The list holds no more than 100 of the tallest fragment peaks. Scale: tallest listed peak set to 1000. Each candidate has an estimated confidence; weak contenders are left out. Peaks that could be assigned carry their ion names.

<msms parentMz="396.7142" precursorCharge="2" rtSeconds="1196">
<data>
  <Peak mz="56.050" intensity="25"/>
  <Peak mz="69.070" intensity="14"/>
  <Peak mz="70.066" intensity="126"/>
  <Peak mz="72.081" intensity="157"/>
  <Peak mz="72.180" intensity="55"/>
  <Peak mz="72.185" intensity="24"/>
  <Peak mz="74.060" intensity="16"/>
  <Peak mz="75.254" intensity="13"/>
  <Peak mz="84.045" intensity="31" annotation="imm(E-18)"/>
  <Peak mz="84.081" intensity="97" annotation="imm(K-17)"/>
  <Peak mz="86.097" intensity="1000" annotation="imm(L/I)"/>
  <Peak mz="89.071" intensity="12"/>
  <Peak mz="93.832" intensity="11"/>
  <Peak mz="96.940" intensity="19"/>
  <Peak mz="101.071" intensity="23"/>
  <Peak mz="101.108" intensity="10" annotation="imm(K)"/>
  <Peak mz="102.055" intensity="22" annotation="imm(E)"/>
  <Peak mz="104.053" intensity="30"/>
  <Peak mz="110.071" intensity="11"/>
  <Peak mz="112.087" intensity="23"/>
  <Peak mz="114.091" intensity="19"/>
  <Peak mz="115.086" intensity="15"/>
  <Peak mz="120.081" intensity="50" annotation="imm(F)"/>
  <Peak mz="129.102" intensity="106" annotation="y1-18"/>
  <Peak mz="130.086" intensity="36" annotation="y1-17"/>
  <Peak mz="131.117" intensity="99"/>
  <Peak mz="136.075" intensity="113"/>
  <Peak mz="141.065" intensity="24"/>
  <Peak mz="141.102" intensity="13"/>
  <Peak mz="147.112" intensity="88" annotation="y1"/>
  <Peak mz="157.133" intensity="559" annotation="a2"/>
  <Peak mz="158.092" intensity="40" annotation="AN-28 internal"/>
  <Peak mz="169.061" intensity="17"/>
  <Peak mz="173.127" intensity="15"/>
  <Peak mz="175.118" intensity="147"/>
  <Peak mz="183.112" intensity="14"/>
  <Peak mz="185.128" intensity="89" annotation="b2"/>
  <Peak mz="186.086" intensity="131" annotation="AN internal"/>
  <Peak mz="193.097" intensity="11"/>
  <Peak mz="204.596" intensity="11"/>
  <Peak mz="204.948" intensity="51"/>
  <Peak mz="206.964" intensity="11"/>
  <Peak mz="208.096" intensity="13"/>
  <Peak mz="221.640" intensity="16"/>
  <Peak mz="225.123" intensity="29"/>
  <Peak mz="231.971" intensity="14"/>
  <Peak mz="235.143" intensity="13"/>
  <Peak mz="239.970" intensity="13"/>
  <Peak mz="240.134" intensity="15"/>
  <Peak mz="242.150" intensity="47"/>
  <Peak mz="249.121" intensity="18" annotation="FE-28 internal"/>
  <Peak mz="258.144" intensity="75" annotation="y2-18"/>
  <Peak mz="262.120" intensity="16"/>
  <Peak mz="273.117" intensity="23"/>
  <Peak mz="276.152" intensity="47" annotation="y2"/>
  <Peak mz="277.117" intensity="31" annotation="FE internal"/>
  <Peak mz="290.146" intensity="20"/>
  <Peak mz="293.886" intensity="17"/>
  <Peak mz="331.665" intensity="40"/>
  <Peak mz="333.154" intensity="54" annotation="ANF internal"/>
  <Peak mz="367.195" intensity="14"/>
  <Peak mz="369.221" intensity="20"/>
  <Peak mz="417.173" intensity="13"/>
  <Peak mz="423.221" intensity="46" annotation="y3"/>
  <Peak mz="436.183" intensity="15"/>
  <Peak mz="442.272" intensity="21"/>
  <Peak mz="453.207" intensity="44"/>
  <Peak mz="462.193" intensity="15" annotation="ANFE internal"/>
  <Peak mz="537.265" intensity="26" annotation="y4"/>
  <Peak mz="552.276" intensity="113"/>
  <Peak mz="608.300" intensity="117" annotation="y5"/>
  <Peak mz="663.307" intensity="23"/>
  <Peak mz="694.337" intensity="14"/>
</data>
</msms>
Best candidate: AIANFEK
Confidence in the match: 0.98
Modifications: none
Chemical formula: C36H57N9O11
Calculated monoisotopic mass: 791.4178 Da
Precursor error: -4.9 ppm
Matched intensity: 62%
Cleavages seen: 5 of 6
Protein: BrnT family toxin (NITMOv2_0932, A0A0K2G8R8)
Protein positions: 21-27
Organism: Nitrospira moscoviensis
Stretches of unproven order: A1-I2

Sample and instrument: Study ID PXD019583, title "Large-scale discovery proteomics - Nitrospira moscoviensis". Sample: Nitrospira moscoviensis. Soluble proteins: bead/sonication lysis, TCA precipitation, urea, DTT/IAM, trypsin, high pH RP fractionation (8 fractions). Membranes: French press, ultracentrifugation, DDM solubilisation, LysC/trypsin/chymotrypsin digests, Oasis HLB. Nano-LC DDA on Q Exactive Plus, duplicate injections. The sample: run type: fraction series; strain: M-1; genome: NZ_CP011801.1; material: cells; medium: NOB mineral salts medium with nitrite; setting: membrane bioreactor, steady state; extract: soluble protein fraction, high pH reversed-phase fractionated; fraction: high pH fraction 2. Digest: trypsin.